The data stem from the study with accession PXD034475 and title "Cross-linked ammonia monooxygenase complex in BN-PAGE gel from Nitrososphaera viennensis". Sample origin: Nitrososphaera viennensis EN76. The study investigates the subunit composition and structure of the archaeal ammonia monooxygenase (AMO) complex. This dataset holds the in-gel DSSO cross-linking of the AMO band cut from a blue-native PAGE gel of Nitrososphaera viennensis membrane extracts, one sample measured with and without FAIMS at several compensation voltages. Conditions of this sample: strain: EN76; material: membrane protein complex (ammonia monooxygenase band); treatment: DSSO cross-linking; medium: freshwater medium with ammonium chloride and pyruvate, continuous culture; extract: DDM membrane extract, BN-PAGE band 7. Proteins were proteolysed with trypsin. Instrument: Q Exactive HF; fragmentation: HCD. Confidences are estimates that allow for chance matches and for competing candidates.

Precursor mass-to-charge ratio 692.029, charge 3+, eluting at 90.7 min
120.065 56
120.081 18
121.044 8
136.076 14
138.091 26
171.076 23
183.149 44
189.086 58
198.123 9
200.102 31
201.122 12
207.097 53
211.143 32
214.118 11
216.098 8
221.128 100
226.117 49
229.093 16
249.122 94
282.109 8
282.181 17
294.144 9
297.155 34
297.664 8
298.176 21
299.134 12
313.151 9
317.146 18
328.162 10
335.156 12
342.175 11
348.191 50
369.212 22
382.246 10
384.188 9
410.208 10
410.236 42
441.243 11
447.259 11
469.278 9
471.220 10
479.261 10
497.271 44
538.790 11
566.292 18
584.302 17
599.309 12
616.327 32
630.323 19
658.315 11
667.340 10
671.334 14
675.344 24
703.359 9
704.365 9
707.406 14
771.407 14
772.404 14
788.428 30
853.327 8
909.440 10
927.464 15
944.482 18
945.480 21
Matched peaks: 120.065 y1 +T; 207.097 y2 +S; 335.156 y3 +Q; 616.327 y6 +PIA; 703.359 y7 +S; 249.122 b2 +TF; 348.191 b3 +V; 447.259 b4 +V; 675.344 b6 +NN; 788.428 b7 +I; 189.086 y2-H2O; 317.146 y3-H2O; 658.315 b6-NH3; 771.407 b7-NH3; 944.482 b9-H2O; 221.128 a2; 183.149 PI-CO internal; 198.123 PQ-CO internal; 200.102 QA internal; 201.122 IS internal; 211.143 PI internal; 214.118 VN internal; 216.098 QS internal; 226.117 PQ internal; 229.093 NN internal; 282.181 PIA internal; 297.155 PQA internal; 298.176 LSP internal; 313.151 SPQ internal; 328.162 VNN internal; 342.175 NNI internal; 369.212 ALSP internal; 384.188 SPQA internal; 410.236 PQAL internal; 441.243 VNNI internal; 497.271 PQALS internal; 120.081 F immonium; 945.480 b9-H2O 13C
Top candidate: TFVVNNISSPQALSPIAQST
Conf.: 0.99
Chemical formula: C91H148N24O31; Theoretical neutral mass: 2073.0742 Da; Bond coverage: 10 of 19; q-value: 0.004; Organism: Nitrososphaera viennensis; Termini: one end was not made by the enzyme